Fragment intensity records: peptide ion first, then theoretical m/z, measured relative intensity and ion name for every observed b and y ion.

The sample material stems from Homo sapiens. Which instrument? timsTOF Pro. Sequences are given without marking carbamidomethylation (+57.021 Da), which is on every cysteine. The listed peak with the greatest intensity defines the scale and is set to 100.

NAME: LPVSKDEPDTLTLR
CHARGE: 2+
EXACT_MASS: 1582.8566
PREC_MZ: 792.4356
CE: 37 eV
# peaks
[310.2125,40%] [b3]  [389.2507,46%] [y3]  [397.2445,59%] [b4]  [525.3395,50%] [b5]  [603.3824,28%] [y5]  [640.3665,13%] [b6]  [769.4091,29%] [b7]  [815.4622,71%] [y7]
[944.5048,100%] [y8]  [1059.5317,34%] [y9]  [1187.6266,30%] [y10]  [1274.6587,22%] [y11]  [1373.7271,90%] [y12]  [1470.7799,15%] [y13]
//

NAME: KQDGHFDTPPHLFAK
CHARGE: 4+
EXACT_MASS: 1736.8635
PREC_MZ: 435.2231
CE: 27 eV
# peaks
[356.7107,47%] [y6^2]  [365.2183,89%] [y3]  [405.2371,96%] [y7^2]  [429.2092,61%] [b4]  [465.2092,100%] [b8^2]  [478.3024,66%] [y4]  [513.7356,69%] [b9^2]  [562.2620,81%] [b10^2]
[566.2681,86%] [b5]  [615.3613,77%] [y5]  [712.4141,55%] [y6]  [713.3365,23%] [b6]  [809.4669,64%] [y7]  [828.3635,62%] [b7]  [929.4112,68%] [b8]
//

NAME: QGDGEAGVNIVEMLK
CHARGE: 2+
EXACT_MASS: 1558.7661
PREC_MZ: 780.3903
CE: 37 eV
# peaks
[260.1969,40%] [y2]  [301.1143,73%] [b3]  [358.1357,59%] [b4]  [391.2374,84%] [y3]  [487.1783,63%] [b5]  [520.2800,42%] [y4]  [558.2155,32%] [b6]  [615.2369,58%] [b7]
[619.3484,100%] [y5]  [714.3053,14%] [b8]  [732.4324,64%] [y6]  [828.3483,70%] [b9]  [846.4753,20%] [y7]  [941.4323,44%] [b10]  [945.5438,43%] [y8]  [1002.5652,25%] [y9]
[1073.6023,56%] [y10]  [1169.5433,46%] [b12]  [1202.6449,7%] [y11]  [1374.6934,48%] [y13]
//

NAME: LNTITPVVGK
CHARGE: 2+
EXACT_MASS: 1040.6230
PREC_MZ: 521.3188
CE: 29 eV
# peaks
[303.2027,75%] [y3]  [329.1819,100%] [b3]  [499.3239,96%] [y5]  [600.3715,75%] [y6]  [713.4556,25%] [y7]  [814.5033,76%] [y8]  [928.5462,61%] [y9]
//

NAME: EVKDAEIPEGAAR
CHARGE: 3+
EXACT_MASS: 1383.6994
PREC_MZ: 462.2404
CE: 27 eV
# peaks
[229.1183,31%] [b2]  [300.6586,59%] [y6^2]  [357.2007,41%] [y7^2]  [357.2133,37%] [b3]  [374.2146,54%] [y4]  [393.2056,65%] [b7^2]  [503.2572,56%] [y5]  [543.2773,42%] [b5]
[600.3100,40%] [y6]  [672.3199,100%] [b6]  [713.3940,31%] [y7]
//

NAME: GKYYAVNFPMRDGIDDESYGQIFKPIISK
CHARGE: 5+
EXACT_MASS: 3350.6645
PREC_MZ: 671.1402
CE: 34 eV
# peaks
[347.2289,80%] [y3]  [460.3130,46%] [y4]  [512.2504,42%] [b4]  [537.3395,20%] [y9^2]  [557.3657,56%] [y5]  [565.8502,60%] [y10^2]  [583.2875,42%] [b5]  [682.3559,100%] [b6]
[685.4607,48%] [y6]  [690.8979,26%] [y12^2]  [755.4192,55%] [y13^2]  [796.3988,46%] [b7]  [806.9007,70%] [b14^2]  [812.9327,46%] [y14^2]  [832.5291,58%] [y7]  [943.4672,48%] [b8]
[945.6132,37%] [y8]  [1029.9650,49%] [b18^2]  [1130.6932,26%] [y10]
//

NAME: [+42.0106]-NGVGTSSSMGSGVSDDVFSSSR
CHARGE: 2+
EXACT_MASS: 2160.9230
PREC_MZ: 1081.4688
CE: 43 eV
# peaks
[863.3564,76%] [b9]  [999.4378,100%] [y9]  [1007.4099,43%] [b11]  [1064.4313,50%] [b12]  [1098.5062,75%] [y10]  [1155.5277,58%] [y11]  [1163.4998,74%] [b13]
//